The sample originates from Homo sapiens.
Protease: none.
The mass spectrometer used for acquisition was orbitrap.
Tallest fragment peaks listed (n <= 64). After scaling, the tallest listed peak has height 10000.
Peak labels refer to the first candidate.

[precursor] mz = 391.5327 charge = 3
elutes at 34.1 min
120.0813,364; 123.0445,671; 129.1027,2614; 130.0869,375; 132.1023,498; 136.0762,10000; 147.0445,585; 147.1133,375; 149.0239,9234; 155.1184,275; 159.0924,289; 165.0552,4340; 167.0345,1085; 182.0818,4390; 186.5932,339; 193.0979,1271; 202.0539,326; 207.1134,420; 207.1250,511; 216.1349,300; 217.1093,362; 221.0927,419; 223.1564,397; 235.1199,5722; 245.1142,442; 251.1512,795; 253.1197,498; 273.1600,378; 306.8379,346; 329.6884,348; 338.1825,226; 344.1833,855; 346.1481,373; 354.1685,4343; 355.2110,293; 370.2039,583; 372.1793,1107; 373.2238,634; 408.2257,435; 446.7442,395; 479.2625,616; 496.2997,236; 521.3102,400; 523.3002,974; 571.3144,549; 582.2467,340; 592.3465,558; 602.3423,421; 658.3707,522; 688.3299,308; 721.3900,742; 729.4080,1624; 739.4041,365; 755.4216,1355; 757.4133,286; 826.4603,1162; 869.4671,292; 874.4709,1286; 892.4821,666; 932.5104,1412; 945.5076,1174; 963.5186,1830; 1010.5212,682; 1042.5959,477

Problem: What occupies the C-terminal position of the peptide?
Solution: That is tyrosine (Y).

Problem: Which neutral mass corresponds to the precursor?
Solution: From (m/z − 1.00728) × 3 we get 1171.576 Da.

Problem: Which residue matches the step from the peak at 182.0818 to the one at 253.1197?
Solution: The observed gap, 71.0379, agrees with the residue mass of alanine (A), 71.0371.

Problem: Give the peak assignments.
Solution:
immonium Y	136.0762
y1	182.0818
b3²⁺	186.5932
a2	207.1250
b2-H2O	217.1093
b2	235.1199
y2	253.1197
internal HLS	338.1825
a3	344.1833
b3-H2O	354.1685
b7-H2O²⁺	370.2039
b3	372.1793
y6	688.3299
b7-H2O	739.4041
b7	757.4133

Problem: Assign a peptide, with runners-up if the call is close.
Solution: HPHLSKGYAY
Certainty: 99%

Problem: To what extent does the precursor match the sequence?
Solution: theoretical_mz=391.5331; error=-1.0 ppm.

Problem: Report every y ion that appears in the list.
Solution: y1, y2 and y6.

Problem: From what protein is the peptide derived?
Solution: RNA-binding protein with serine-rich domain 1 (RNPS1, Q15287), residues 198 to 207.

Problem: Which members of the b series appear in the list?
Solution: b2, b3 and b7.